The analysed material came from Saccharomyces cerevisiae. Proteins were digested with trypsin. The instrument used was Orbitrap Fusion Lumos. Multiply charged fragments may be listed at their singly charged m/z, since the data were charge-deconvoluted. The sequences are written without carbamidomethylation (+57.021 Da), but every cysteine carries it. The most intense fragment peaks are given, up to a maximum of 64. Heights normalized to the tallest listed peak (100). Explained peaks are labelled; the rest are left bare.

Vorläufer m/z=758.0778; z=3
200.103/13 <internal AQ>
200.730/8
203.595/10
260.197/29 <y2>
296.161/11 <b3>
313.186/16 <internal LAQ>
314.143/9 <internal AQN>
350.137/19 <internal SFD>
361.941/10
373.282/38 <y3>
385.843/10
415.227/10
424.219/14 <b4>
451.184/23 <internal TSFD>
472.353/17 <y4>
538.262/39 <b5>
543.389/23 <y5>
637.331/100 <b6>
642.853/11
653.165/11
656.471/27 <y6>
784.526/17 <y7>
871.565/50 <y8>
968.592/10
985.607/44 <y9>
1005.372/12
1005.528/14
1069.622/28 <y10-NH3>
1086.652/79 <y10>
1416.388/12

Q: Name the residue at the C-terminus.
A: Residue: lysine (K).

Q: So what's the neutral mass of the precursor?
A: 2271.212 Da, where the mass equals 3 times (m/z − 1.00728).

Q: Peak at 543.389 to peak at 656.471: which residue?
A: The difference is 113.082, which corresponds to leucine or isoleucine (L/I), residue mass 113.084.

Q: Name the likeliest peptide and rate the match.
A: [-17.0265]-QLAQNVTSFDVTNSQLAVLLK (99%)